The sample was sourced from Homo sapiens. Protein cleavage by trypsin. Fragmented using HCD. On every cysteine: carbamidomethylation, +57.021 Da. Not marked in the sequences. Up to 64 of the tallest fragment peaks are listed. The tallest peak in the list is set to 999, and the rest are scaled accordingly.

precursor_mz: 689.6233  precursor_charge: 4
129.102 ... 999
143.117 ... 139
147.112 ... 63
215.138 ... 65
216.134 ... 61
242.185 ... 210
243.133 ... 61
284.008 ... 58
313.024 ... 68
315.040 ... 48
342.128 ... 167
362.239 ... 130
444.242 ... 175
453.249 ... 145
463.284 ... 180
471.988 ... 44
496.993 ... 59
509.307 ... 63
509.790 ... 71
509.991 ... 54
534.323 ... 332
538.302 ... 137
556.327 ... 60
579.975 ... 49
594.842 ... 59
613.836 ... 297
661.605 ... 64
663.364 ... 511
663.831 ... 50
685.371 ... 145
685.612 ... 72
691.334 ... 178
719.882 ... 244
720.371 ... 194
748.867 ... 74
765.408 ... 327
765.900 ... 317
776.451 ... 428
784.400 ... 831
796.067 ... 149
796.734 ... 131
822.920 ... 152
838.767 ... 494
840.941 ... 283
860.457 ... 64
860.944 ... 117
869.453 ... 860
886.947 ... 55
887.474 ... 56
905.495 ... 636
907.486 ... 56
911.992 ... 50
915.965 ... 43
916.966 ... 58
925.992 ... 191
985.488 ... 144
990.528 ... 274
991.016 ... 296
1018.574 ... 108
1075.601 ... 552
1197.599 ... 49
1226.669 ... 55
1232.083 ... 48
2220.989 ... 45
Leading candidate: LKKAVKEEGQDPDEIGIELEATSKK
Probability correct: 0.99
Molecular formula: C119H203N31O43; Error: -0.4 ppm; Cleavages seen: 16 of 24; Protein match: Scaffold attachment factor B2 (SAFB2, Q14151); Species: Homo sapiens; Measured neutral mass: 2754.464 Da; Residues the ladder does not order: L1-K2, A4-G9, P12-D13, S23-K24
Explained peaks:
y1-H2O+	129.10
y1+	147.11
int EI-CO	215.14
int SK	216.13
b2+	242.19
int EI	243.13
int PDE	342.13
y3+	362.24
y8-H2O++	444.24
y8++	453.25
y4+	463.28
y9++	509.79
y5+	534.32
y10++	538.30
b10++	556.33
b16+++	579.98
y11++	594.84
b11++	613.84
y6+	663.36
precursor-NH3++++	685.37
b13++	719.88
y14++	765.41
y7+	776.45
b14++	784.40
y22+++	796.07
y15++	822.92
y23+++	838.77
b15++	840.94
b16-H2O++	860.46
b16-NH3++	860.94
b16++	869.45
y16++	886.95
y8-H2O+	887.47
y8+	905.50
b17++	925.99
b18++	990.53
y9+	1018.57
y10+	1075.60
b11+	1226.67